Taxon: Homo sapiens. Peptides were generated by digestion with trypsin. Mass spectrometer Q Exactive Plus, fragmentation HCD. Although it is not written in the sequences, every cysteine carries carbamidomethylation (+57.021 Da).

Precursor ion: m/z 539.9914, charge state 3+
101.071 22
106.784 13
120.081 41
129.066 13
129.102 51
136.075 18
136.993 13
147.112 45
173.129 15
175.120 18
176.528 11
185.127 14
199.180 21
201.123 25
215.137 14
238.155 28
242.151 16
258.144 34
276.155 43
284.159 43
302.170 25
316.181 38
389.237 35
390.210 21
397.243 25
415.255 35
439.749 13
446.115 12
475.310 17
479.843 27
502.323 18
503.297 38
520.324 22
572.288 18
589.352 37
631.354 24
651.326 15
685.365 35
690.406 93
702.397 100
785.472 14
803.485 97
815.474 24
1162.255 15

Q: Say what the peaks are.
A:
| m/z | ion |
|---|---|
| 101.071 | imm. Q |
| 120.081 | imm. F |
| 129.102 | y1-H2O |
| 147.112 | y1 |
| 173.129 | internal-SL-CO |
| 185.127 | internal-AI |
| 201.123 | internal-SL |
| 215.137 | internal-LT |
| 242.151 | internal-IQ |
| 258.144 | y2-H2O |
| 276.155 | y2 |
| 284.159 | internal-LTS-H2O |
| 302.170 | internal-LTS |
| 316.181 | b5^2+ |
| 389.237 | y3 |
| 390.210 | b3 |
| 415.255 | internal-ILTS |
| 502.323 | y4 |
| 503.297 | b4 |
| 589.352 | y5 |
| 631.354 | b5 |
| 685.365 | b6-NH3 |
| 690.406 | y6 |
| 702.397 | b6 |
| 785.472 | y7-H2O |
| 803.485 | y7 |
| 815.474 | b7 |

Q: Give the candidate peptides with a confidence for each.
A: KNFIQAILTSLIEK
Assignment confidence: confident
Alternative assignments: none close

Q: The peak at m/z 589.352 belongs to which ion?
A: The peak at m/z 589.352 is the ion y5, which here means the last 5 residues (SLIEK), charge 1+.

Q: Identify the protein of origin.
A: Transformation/transcription domain-associated protein (TRRAP, Q9Y4A5), residues 2344 to 2357.